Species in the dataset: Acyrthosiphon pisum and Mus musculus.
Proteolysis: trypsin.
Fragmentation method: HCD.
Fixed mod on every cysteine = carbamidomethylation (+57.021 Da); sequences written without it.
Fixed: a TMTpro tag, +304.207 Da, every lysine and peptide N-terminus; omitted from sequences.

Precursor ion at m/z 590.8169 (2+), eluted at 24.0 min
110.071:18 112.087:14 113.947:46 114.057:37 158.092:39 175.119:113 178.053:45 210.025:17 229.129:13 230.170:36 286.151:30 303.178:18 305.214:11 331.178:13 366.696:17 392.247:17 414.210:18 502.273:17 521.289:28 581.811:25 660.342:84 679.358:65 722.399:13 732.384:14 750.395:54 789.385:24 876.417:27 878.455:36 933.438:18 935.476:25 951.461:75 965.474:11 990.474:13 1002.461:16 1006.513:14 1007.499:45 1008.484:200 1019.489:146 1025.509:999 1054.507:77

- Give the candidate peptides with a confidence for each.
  {"SEASAQGAR": "99%"}

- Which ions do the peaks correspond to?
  [(175.119, "y1"), (303.178, "y3"), (502.273, "y5"), (660.342, "y7"), (789.385, "y8"), (392.247, "b1"), (521.289, "b2"), (679.358, "b4"), (750.395, "b5"), (878.455, "b6"), (935.476, "b7"), (1006.513, "b8"), (158.092, "y1-17"), (229.129, "y2-17"), (286.151, "y3-17"), (414.210, "y4-17"), (732.384, "b5-18"), (722.399, "a5"), (581.811, "precursor-18(2+)"), (112.087, "R-17 immonium"), (305.214, "tag ion")]